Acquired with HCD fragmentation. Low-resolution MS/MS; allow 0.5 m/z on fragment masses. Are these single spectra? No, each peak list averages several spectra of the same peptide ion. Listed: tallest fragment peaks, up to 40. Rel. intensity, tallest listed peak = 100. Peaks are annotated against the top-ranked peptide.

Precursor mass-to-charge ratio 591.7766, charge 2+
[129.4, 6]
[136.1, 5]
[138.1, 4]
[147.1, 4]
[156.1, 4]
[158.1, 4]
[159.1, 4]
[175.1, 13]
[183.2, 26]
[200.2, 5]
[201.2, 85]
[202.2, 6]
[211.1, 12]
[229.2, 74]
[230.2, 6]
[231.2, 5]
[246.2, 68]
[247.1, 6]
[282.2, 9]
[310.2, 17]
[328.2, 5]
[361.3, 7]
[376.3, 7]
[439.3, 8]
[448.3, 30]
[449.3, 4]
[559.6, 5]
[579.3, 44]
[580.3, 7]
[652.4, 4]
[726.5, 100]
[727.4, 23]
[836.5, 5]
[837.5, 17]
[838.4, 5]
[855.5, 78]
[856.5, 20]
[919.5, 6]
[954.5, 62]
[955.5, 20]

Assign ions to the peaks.
175.1 y(1), 246.2 y(2), 361.3 y(3), 448.3 y(4), 579.3 y(5), 726.5 y(6), 855.5 y(7), 954.5 y(8), 229.2 b(2), 328.2 b(3), 837.5 y(7)-H2O, 211.1 b(2)-H2O, 310.2 b(3)-H2O, 439.3 b(4)-H2O, 919.5 b(8)-H2O, 201.2 a(2), 449.3 y(4) iso1, 580.3 y(5) iso1, 727.4 y(6) iso1, 856.5 y(7) iso1, 955.5 y(8) iso1

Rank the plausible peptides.
EVVEFMSDAR - very strong, 99%

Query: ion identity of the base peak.
The ion observed at m/z 726.5 is y(6). It represents the last 6 residues (FMSDAR), charge 1+.

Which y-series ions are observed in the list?
y1, y2, y3, y4, y5, y6, y7 and y8.

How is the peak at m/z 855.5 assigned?
m/z 855.5, ion y(7), the last 7 residues (EFMSDAR), charge 1+.

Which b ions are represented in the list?
b2 and b3.